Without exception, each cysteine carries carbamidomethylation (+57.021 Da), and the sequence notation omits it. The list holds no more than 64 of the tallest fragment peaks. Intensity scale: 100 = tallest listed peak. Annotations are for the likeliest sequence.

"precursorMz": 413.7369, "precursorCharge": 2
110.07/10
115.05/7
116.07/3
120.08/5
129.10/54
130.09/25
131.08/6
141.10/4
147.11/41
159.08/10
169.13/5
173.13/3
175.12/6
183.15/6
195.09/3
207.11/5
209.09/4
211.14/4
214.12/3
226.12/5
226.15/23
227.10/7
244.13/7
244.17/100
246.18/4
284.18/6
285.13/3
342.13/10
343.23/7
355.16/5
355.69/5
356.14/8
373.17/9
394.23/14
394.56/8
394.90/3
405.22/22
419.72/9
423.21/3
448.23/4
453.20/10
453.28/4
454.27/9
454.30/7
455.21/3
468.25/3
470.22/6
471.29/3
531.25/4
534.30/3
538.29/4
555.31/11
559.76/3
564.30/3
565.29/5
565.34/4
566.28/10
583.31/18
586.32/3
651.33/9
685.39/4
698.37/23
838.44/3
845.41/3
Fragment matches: y1 +K 147.11; y2 +P 244.17; y4 +PI 454.30; y6 +DE 698.37; b2 +KD 244.13; b3 +E 373.17; b4 +P 470.22; b5 +I 583.31; y1-H2O 129.10; y1-NH3 130.09; y2-H2O 226.15; b2-H2O 226.12; b2-NH3 227.10; b3-H2O 355.16; b3-NH3 356.14; b4-NH3 453.20; b5-H2O 565.29; b5-NH3 566.28; a5 555.31; parent-NH3²⁺ 405.22; int PI-CO 183.15; int PI 211.14; int DEP 342.13; int DEPI 455.21
Assignment: KDEPIPK (prob. 0.99)
Bonds covered: 6 of 6 | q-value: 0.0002 | Species: Phaffia rhodozyma | Observed mass: 825.459 Da | Residues the ladder does not order: none

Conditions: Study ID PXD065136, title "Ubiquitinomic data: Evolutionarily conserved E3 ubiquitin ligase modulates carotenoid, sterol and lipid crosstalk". Species: Phaffia rhodozyma. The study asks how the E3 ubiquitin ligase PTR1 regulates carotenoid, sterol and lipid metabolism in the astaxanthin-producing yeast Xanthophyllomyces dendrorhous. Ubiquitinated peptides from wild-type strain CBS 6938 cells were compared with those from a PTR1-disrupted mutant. Sample conditions: strain: CBS 6938; genotype: wild type; material: cells; time: 12 h culture; extract: K-ε-GG ubiquitin remnant peptide enrichment. Proteins were subjected to digestion with trypsin. Spectra from Q Exactive HF-X, fragmentation method HCD.